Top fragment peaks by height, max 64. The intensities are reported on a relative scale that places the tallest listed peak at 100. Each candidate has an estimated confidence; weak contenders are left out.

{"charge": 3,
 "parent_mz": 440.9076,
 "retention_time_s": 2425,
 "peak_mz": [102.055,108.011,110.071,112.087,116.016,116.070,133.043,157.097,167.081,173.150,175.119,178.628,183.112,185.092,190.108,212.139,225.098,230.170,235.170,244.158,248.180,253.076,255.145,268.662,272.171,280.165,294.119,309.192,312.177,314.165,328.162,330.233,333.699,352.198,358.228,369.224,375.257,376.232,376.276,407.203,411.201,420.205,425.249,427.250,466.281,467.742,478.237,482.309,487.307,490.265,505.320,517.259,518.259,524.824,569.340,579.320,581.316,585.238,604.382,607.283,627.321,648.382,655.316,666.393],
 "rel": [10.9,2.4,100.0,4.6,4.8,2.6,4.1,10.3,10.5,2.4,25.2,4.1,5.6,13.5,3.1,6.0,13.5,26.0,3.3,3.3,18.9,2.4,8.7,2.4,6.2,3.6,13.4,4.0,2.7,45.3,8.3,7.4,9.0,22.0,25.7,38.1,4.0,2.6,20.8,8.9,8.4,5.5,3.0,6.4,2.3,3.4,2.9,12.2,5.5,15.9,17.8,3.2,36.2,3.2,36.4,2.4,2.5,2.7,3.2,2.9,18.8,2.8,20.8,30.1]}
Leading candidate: (+229.16)-QC(+57.02)HPSLPPR
Chance of being right: 99%
Molecular formula: C54[13C]4H94N17[15N]O15S; Monoisotopic mass: 1319.6971 Da; Matched intensity: 67%; Residues whose order the peaks leave open: none
Marked peaks: 175.119 [y1+ +R]; 272.171 [y2+ +P]; 369.224 [y3+ +P]; 482.309 [y4+ +L]; 569.340 [y5+ +S]; 666.393 [y6+ +P]; 333.699 [y6++]; 358.228 [b1+ +(+229.16)-Q]; 518.259 [b2+ +C(+57.02)]; 655.316 [b3+ +H]; 328.162 [b3++]; 420.205 [b5++ +PS]; 255.145 [y2-NH3+]; 352.198 [y3-NH3+]; 648.382 [y6-H2O+]; 411.201 [b5-H2O++]; 467.742 [b6-H2O++]; 330.233 [a1+]; 490.265 [a2+]; 627.321 [a3+]; 157.097 [int. PS-CO]; 167.081 [int. PS-H2O]; 185.092 [int. PS]; 110.071 [Imm-H]; 112.087 [Imm-R-NH3]; 133.043 [Imm-C(cam)]; 230.170 [tag ion]

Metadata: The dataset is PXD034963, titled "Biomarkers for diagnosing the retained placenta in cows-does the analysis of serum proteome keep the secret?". Organism of origin: Bos taurus. Digestion was done with trypsin. The mass spectrometer used for acquisition was Q Exactive.